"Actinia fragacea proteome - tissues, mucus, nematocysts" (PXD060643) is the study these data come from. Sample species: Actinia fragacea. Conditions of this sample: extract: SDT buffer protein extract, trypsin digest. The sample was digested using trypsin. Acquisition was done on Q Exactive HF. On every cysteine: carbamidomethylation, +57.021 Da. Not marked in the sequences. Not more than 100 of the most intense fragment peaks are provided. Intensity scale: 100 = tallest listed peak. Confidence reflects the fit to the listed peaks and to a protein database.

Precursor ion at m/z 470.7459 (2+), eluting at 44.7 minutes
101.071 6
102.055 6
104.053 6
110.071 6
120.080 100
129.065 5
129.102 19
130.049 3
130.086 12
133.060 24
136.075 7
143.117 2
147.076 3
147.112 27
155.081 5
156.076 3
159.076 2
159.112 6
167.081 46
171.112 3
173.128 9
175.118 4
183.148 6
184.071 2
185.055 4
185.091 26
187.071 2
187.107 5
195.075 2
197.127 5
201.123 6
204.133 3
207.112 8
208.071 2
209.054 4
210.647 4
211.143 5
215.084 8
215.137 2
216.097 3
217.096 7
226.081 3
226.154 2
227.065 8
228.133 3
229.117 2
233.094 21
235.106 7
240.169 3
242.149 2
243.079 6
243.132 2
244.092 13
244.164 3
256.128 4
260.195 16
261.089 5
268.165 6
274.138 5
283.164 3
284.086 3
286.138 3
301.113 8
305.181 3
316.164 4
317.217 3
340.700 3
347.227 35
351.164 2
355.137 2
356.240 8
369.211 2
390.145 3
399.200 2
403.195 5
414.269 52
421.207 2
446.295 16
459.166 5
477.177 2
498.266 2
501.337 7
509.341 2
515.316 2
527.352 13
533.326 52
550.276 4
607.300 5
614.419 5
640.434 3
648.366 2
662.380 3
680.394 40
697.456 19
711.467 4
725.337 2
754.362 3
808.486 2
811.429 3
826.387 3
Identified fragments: 120.080 immonium F, 533.326 y5, 680.394 y6, 347.227 y3, 147.112 y1, 233.094 a2, 129.102 y1-H2O, 446.295 y4, 260.195 y2, 130.086 y1-NH3, 173.128 int(SL-CO), 207.112 int(FS-CO), 235.106 int(FS), 217.096 int(FS-H2O), 102.055 a1, 159.112 int(SV-CO), 104.053 immonium M, 201.123 int(SL), 243.079 b2-H2O, 274.138 int(SVS), 261.089 b2, 187.107 int(SV), 256.128 int(SVS-H2O), 340.700 y6++, 662.380 y6-H2O, 390.145 b3-H2O, 811.429 y7, 515.316 y5-H2O, 477.177 b4-H2O, 421.207 int(FSVS), 215.137 y4-NH3++
Possible peptides: {"EMFSVSLK": 0.99}
Monoisotopic mass: 939.4736 Da
Mass error: +3.9 ppm
Protein: Sushi, von Willebrand factor type A, EGF and pentraxin domain-containing protein 1-like (LOC116298780, A0A6P8ID34)
Order taken from the database: none
Likely co-fragmented peptide: DQGIIPGIK (2+), giving 244.092 b2, 301.113 b3, 317.217 y3, 414.269 y4, 527.352 y5, 640.434 y6, 697.456 y7